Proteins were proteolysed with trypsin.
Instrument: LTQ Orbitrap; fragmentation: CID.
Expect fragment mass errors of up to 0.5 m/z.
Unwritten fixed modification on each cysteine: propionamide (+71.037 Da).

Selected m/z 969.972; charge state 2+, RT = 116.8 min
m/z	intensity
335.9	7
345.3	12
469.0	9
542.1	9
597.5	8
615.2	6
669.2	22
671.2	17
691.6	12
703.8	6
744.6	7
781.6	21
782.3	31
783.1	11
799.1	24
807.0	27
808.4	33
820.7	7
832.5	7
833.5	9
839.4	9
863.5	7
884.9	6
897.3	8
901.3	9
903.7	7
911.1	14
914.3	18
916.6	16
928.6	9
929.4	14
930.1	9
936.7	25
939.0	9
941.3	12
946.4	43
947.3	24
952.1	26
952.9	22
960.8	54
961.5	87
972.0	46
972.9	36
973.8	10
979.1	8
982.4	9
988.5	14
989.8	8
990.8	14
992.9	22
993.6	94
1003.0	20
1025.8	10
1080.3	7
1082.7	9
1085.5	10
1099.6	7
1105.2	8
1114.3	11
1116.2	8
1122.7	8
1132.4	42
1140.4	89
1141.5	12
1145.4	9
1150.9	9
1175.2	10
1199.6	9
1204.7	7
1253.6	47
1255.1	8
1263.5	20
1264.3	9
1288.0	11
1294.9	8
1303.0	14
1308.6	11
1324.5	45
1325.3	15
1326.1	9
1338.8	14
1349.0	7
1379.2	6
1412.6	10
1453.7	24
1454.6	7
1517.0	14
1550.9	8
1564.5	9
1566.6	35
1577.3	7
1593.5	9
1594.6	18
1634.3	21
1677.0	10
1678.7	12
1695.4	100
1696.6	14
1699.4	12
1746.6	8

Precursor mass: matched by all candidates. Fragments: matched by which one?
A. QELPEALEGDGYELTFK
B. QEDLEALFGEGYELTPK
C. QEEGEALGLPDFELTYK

Candidate B, QEDLEALFGEGYELTPK. Matched b and y ions per candidate: 5 for A, 17 for B and 0 for C.

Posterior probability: 99%
Labelled peaks: 469.0 is b4-NH3 or y8++, 615.2 is b5, 669.2 is b6-NH3, 782.3 is b7-NH3, 783.1 is b7-NH3 iso1, 799.1 is b7, 832.5 is y15-H2O++, 929.4 is b8-NH3, 946.4 is b8, 947.3 is b8 iso1, 960.8 is p-H2O++, 993.6 is y9, 1114.3 is b10-H2O, 1132.4 is b10, 1140.4 is y10, 1141.5 is y10 iso1, 1253.6 is y11, 1324.5 is y12, 1453.7 is y13, 1454.6 is y13 iso1, 1566.6 is y14, 1594.6 is b14, 1678.7 is b15-NH3, 1695.4 is b15, 1696.6 is b15 iso1